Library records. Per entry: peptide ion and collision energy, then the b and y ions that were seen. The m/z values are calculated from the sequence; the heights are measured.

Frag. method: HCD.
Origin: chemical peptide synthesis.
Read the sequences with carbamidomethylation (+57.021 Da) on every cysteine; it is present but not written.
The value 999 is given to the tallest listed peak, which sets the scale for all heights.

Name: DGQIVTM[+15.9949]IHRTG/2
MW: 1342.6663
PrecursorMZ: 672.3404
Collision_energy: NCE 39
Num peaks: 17
173.056 340 b2+
177.087 18 y2+
301.114 999 b3+
333.188 255 y3+
365.687 12 y6++
414.198 166 b4+
416.211 55 y7++
465.745 28 y8++
470.247 264 y4+
513.267 18 b5+
583.331 165 y5+
586.316 13 y10++
614.827 16 y11++
730.366 55 y6+
831.414 192 y7+
930.483 144 y8+
1043.567 43 y9+

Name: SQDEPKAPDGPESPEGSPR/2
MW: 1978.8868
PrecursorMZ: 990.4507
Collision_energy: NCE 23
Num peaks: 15
416.225 87 y4+
460.167 84 b4+
642.321 113 y6+
685.315 122 b6+
729.353 255 y7+
756.352 804 b7+
760.871 972 y15++
825.392 376 y16++
882.905 86 y17++
955.448 84 y9+
968.432 799 b9+
1012.469 973 y10+
1224.549 999 y12+
1295.586 347 y13+
1520.734 178 y15+

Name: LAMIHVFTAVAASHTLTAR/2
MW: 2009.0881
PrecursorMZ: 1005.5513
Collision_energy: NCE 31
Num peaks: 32
175.119 28 y1+
185.128 48 b2+
246.156 16 y2+
316.169 166 b3+
347.204 16 y3+
429.253 38 b4+
460.288 24 y4+
561.336 27 y5+
566.312 355 b5+
665.380 390 b6+
673.365 15 y13++
698.394 40 y6+
722.899 23 y14++
785.426 87 y7+
791.428 254 y15++
812.449 100 b7+
847.970 59 y16++
856.464 127 y8+
913.491 103 y17++
913.496 103 b8+
927.501 240 y9+
949.009 22 y18++
984.534 46 b9+
1026.569 204 y10+
1083.602 67 b10+
1097.606 218 y11+
1154.639 51 b11+
1198.654 366 y12+
1225.676 16 b12+
1345.722 999 y13+
1444.791 423 y14+
1581.850 245 y15+

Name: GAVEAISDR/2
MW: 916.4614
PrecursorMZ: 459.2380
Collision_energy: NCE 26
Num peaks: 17
129.066 53 b2+
175.119 59 y1+
228.134 244 b3+
245.635 12 y4++
290.146 31 y2+
345.674 10 y6++
357.177 90 b4+
377.178 302 y3+
395.209 158 y7++
428.214 94 b5+
430.727 10 y8++
490.262 407 y4+
541.298 22 b6+
561.299 869 y5+
628.330 4 b7+
690.342 999 y6+
789.410 137 y7+

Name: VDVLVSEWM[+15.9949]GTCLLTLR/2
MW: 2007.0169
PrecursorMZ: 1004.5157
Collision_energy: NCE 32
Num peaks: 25
175.119 133 y1+
215.103 170 b2+
288.203 117 y2+
314.171 999 b3+
389.251 380 y3+
427.255 774 b4+
502.335 165 y4+
526.324 172 b5+
613.356 25 b6+
615.419 71 y5+
633.820 57 y10++
741.858 17 y12++
742.398 45 b7+
775.449 157 y6+
791.392 23 y13++
876.497 83 y7+
928.477 41 b8+
933.519 632 y8+
1075.513 29 b9+
1080.554 305 y9+
1266.633 405 y10+
1395.676 155 y11+
1482.708 559 y12+
1581.776 119 y13+
1694.860 8 y14+

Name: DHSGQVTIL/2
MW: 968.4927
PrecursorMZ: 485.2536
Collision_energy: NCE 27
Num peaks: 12
132.102 406 y1+
245.186 416 y2+
253.093 81 b2+
312.640 38 b6++
340.125 21 b3+
346.234 19 y3+
363.164 456 b7++
419.706 34 b8++
525.205 358 b5+
624.274 523 b6+
725.321 999 b7+
838.405 297 b8+

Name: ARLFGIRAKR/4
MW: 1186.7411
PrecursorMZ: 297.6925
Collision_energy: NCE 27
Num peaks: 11
175.119 210 y1+
228.146 300 b2+
234.157 13 y6+++
303.214 13 y2+
322.222 76 y5++
341.230 223 b3+
350.732 999 y6++
372.909 106 y9+++
374.251 44 y3+
424.267 206 y7++
480.809 14 y8++

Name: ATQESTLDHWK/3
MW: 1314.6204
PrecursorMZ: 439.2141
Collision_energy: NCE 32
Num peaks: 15
147.113 817 y1+
173.092 808 b2+
333.192 877 y2+
349.685 226 y5++
400.208 397 y6++
443.725 660 y7++
470.251 807 y3+
508.246 393 y8++
572.275 133 y9++
585.278 999 y4+
622.799 292 y10++
698.362 764 y5+
799.410 411 y6+
886.442 733 y7+
1015.484 372 y8+

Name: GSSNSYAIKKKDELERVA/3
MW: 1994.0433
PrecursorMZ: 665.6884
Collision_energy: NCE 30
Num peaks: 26
145.061 391 b2+
345.224 99 y3+
346.136 81 b4+
433.168 149 b5+
474.267 152 y4+
480.261 248 y8++
544.309 256 y9++
582.822 216 b11++
587.351 210 y5+
596.231 80 b6+
608.356 517 y10++
640.336 176 b12++
664.898 343 y11++
700.417 819 y12++
704.857 42 b13++
716.394 384 y6+
781.949 944 y13++
825.465 999 y14++
831.421 609 y7+
882.486 714 y15++
903.971 134 b16++
926.002 791 y16++
959.516 233 y8+
1036.542 82 b10+
1087.611 136 y9+
1215.706 53 y10+

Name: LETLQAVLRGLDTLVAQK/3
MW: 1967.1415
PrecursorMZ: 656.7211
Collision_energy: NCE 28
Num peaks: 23
147.113 13 y1+
243.134 339 b2+
275.171 13 y2+
344.182 109 b3+
346.208 43 y3+
445.277 22 y4+
457.266 24 b4+
512.811 13 b9++
541.322 15 b10++
550.825 39 y10++
558.361 11 y5+
585.324 14 b5+
607.367 66 y11++
656.901 118 y12++
659.409 41 y6+
692.420 249 y13++
705.901 13 b13++
756.449 413 y14++
774.436 47 y7+
812.991 187 y15++
863.515 999 y16++
928.036 198 y17++
944.541 23 y9+

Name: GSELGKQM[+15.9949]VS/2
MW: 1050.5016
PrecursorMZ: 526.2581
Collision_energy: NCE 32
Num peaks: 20
106.050 104 y1+
145.061 284 b2+
205.118 175 y2+
274.103 539 b3+
333.168 13 y6++
350.685 91 b7++
352.154 60 y3+
387.187 122 b4+
389.710 66 y7++
424.203 202 b8++
473.737 5 b9++
480.212 92 y4+
572.304 51 b6+
608.307 112 y5+
665.329 999 y6+
700.362 246 b7+
778.413 373 y7+
847.398 320 b8+
907.455 59 y8+
946.466 16 b9+